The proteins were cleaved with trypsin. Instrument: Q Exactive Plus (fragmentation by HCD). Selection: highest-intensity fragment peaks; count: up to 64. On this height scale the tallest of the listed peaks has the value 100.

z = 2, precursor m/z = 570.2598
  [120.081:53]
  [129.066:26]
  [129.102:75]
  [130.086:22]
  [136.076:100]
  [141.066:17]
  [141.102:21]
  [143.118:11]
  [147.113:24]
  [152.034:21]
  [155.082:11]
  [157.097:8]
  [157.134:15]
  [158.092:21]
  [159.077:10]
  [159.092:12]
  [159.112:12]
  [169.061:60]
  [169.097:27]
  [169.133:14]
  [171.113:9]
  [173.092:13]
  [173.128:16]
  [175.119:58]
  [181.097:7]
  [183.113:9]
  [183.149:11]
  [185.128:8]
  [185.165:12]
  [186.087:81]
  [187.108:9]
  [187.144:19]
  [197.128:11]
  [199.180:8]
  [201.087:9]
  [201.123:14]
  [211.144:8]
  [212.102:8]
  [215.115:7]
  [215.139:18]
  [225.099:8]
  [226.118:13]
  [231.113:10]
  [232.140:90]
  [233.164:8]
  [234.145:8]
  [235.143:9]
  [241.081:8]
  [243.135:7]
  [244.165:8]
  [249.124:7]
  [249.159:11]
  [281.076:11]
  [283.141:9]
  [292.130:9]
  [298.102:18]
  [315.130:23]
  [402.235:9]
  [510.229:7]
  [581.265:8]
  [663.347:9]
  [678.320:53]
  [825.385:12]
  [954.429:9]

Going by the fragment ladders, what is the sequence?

The neutral mass is 1138.505 Da for the 2+ precursor at m/z 570.2598.

Starting from water plus a proton (19.018), the y series reads from the C-terminus:
y1 175.119: +156.101 = R
y2 232.140: +57.021 = G
y4 510.229: +278.089 = perhaps D + Y, or F + M, or M + M(+15.99) (order unknown)
y5 581.265: +71.036 = A
y6 678.320: +97.055 = P
y7 825.385: +147.065 = F
y8 954.429: +129.044 = E
From the final y ion to the full peptide (MH+): 185.08 = perhaps A + N, or G + Q (order unknown)

b series, N-terminal residue first, counted from a proton (1.007):
b2 186.087: +185.080 = perhaps A + N, or G + Q (order unknown)
b3 315.130: +129.043 = E

These singly charged ions give only part of the sequence: [gap 185.080]EFPA[gap 278.089]GR.

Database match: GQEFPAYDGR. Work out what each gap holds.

GQ weighs 185.080, for the gap of 185.080.
YD weighs 278.090, for the gap of 278.089.
Calculated mass 1138.504 Da; observed 1138.505 Da.

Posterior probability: 0.99
Peak annotations: 175.119 y1 | 232.140 y2 | 510.229 y4 | 581.265 y5 | 678.320 y6 | 825.385 y7 | 954.429 y8 | 186.087 b2 | 315.130 b3 | 215.115 y2-NH3 | 169.061 b2-NH3 | 298.102 b3-NH3 | 158.092 a2 | 141.102 internal PA-CO | 169.097 internal PA | 120.081 immonium F | 136.076 immonium Y